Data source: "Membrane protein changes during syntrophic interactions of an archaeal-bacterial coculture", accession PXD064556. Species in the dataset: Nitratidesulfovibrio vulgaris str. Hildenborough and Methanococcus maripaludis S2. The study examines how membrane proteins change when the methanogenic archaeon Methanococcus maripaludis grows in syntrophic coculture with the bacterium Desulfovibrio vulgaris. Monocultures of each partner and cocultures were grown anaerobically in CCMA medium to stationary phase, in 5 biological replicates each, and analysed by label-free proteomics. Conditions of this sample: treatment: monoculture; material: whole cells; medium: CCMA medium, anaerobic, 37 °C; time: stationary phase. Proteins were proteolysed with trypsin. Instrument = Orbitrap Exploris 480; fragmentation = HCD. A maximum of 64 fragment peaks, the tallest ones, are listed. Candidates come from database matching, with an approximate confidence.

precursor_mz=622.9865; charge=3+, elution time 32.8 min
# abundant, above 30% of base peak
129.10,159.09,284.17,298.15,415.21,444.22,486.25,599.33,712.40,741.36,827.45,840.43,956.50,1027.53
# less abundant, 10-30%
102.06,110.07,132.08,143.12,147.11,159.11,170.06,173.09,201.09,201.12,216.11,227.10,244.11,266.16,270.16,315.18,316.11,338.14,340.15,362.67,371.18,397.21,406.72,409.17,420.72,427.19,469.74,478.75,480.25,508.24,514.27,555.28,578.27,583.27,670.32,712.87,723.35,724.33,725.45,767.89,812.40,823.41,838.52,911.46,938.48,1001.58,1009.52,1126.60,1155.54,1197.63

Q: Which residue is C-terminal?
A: It is lysine (K).

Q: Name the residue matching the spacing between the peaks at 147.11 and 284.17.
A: The spacing of 137.06 matches histidine (H), whose residue mass is 137.06.

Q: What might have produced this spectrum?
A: WKEPEAVAEDILAMHK
Conf.: 99%

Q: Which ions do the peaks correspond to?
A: 1027.53 = y9, 599.33 = y5, 741.36 = b6, 827.45 = y7, 486.25 = y4, 129.10 = y1-18, 956.50 = y8, 284.17 = y2, 298.15 = b2-17, 159.09 = W immonium, 444.22 = b3, 840.43 = b7, 415.21 = y3, 1155.54 = b10, 110.07 = H immonium, 266.16 = y2-18, 316.11 = AED internal, 201.09 = EA internal, 315.18 = b2, 724.33 = b6-17, 397.21 = PEAV internal, 102.06 = E immonium, 371.18 = b6^2, 1126.60 = y10, 147.11 = y1, 420.72 = b7^2, 514.27 = y9^2, 911.46 = b8, 227.10 = EP internal, 938.48 = y8-18, 1197.63 = y11, 427.19 = EPEA internal, 767.89 = y14-18^2, 469.74 = y8-18^2, 578.27 = b10^2, 1009.52 = y9-18, 823.41 = b7-17, 362.67 = b6-17^2, 340.15 = AMH internal, 670.32 = b5, 478.75 = y8^2, 723.35 = b6-18, 555.28 = y10-17^2, 173.09 = EA-28 internal

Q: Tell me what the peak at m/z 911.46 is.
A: m/z 911.46 corresponds to b8, i.e. the first 8 residues (WKEPEAVA), charge 1+.

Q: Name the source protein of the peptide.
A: S-adenosyl-L-methionine-dependent tRNA 4-demethylwyosine synthase (taw1, Q6LXB2, Methanococcus maripaludis), residues 87 to 102.